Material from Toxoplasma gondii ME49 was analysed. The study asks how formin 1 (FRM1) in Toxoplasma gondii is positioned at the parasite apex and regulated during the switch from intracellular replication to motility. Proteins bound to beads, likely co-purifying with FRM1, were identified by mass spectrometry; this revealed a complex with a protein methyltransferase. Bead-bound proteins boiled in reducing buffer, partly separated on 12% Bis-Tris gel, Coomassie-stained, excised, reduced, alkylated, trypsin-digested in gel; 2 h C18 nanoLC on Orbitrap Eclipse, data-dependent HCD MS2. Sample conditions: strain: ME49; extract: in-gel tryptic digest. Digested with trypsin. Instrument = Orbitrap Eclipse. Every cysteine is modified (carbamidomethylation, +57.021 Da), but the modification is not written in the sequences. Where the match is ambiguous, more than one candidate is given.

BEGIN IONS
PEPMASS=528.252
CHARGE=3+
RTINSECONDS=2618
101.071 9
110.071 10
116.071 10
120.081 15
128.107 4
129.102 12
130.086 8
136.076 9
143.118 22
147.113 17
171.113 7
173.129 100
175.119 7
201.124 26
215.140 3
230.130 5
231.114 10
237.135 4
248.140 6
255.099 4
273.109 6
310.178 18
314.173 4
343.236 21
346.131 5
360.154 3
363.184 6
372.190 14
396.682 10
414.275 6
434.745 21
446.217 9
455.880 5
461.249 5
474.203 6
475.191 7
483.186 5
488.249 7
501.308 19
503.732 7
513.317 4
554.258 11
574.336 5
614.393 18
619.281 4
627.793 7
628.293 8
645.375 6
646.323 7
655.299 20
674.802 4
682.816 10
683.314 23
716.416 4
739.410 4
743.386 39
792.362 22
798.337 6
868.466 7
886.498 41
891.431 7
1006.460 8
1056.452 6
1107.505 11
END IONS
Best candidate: SLQFTDVHSEEYK
Est. probability: 99%
Mods: none
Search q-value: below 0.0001
Protein's organism: Toxoplasma gondii
Neutral mass: 1581.734 Da
Peak annotations: 101.071 (immonium Q), 110.071 (immonium H), 120.081 (immonium F), 129.102 (y1-18), 130.086 (y1-17), 136.076 (immonium Y), 147.113 (y1), 173.129 (a2), 201.124 (b2), 237.135 (internal VH), 310.178 (y2), 396.682 (y6^2), 446.217 (y7^2), 483.186 (internal HSEE), 503.732 (y8^2), 554.258 (y9^2), 619.281 (y10-17^2), 627.793 (y10^2), 628.293 (b11-18^2), 655.299 (y5), 682.816 (y11-18^2), 683.314 (y11-17^2), 792.362 (y6), 891.431 (y7), 1006.460 (y8), 1107.505 (y9)